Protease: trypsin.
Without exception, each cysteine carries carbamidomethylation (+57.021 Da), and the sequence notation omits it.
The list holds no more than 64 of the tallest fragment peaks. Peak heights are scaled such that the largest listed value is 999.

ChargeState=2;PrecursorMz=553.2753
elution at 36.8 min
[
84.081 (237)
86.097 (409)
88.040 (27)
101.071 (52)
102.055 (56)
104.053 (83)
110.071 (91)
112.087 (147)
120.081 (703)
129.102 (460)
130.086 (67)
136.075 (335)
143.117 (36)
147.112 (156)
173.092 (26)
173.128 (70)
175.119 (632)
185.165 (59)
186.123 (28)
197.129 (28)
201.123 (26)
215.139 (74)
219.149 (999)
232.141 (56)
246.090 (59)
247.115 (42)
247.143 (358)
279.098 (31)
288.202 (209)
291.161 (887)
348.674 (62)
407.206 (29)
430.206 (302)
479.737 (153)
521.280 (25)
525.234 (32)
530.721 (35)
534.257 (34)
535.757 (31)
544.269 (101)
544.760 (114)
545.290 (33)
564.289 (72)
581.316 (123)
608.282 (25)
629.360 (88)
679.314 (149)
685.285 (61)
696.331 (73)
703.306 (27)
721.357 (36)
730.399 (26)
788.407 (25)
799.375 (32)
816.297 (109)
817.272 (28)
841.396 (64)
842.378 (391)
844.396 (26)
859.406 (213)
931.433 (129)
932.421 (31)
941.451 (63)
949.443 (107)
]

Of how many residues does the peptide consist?
The peptide has 8 residues.

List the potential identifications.
1. FVYDSYRR (0.98)

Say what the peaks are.
y1 (175.119); y4 (581.316); y4(2+) (291.161); y5(2+) (348.674); y6 (859.406); y6(2+) (430.206); y7(2+) (479.737); b2 (247.143); b4 (525.234); b7 (931.433); y4-17 (564.289); y5-17 (679.314); y6-18 (841.396); y6-17 (842.378); y7-17 (941.451); a2 (219.149); precursor-18(2+) (544.269); precursor-17(2+) (544.760); internal-YD (279.098); internal-SYR (407.206); imm. D (88.040); imm. R-17 (112.087); imm. F (120.081); imm. Y (136.075)

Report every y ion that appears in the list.
y1, y4, y5, y6 and y7.

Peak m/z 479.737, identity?
m/z 479.737 is due to y7(2+), that is, the last 7 residues (VYDSYRR), charge 2+.

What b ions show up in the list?
b2, b4 and b7.

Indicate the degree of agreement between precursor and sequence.
The error is +0.7 ppm, given a calculated m/z of 553.2749.